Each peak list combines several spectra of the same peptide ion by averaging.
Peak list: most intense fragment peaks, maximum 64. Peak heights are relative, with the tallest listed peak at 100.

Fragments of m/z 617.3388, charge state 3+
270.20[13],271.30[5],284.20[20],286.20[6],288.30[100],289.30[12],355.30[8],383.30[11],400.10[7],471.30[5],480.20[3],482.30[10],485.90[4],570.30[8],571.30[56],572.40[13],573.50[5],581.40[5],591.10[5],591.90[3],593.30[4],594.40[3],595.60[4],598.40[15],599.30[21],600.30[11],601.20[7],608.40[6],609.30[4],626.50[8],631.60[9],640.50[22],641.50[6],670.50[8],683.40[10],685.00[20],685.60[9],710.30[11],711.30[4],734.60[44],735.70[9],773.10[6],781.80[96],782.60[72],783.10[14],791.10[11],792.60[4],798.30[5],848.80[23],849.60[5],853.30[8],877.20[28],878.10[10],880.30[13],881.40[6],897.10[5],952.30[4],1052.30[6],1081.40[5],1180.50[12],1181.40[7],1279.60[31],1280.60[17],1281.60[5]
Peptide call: PGDIVEVAVGDKVPADLR 0.50; else PGDIVEVAVGDKVPADIR 0.50
The sequence fits with Ile and with Leu.
Peak identities under the best match:
270.20[13] (b(3) or y(2)-H2O),271.30[5] (?),284.20[20] (?),286.20[6] (y(5)++),288.30[100] (y(2)),289.30[12] (?),355.30[8] (?),383.30[11] (b(4)),400.10[7] (?),471.30[5] (?),480.20[3] (?),482.30[10] (b(5)),485.90[4] (y(9)++),570.30[8] (?),571.30[56] (y(5)),572.40[13] (y(5) M+1),573.50[5] (?),581.40[5] (?),591.10[5] (b(12)++),591.90[3] (?),593.30[4] (b(6)-H2O),594.40[3] (?),595.60[4] (?),598.40[15] (?),599.30[21] (?),600.30[11] (?),601.20[7] (?),608.40[6] (?),609.30[4] (?),626.50[8] (?),631.60[9] (b(13)-H2O++),640.50[22] (b(13)++),641.50[6] (?),670.50[8] (y(6)),683.40[10] (?),685.00[20] (y(13)++),685.60[9] (?),710.30[11] (b(7)),711.30[4] (b(7) M+1),734.60[44] (y(14)++),735.70[9] (?),773.10[6] (?),781.80[96] (b(16)++),782.60[72] (?),783.10[14] (?),791.10[11] (y(15)++),792.60[4] (?),798.30[5] (y(7)),848.80[23] (y(16)++),849.60[5] (?),853.30[8] (?),877.20[28] (y(17)++),878.10[10] (?),880.30[13] (b(9)),881.40[6] (b(9) M+1),897.10[5] (?),952.30[4] (?),1052.30[6] (?),1081.40[5] (?),1180.50[12] (b(12)),1181.40[7] (b(12) M+1),1279.60[31] (b(13)),1280.60[17] (b(13) M+1),1281.60[5] (?)

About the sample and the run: Species sampled: Rattus norvegicus. The peptide ions were fragmented by CID. Expect fragment mass errors of up to 0.5 m/z.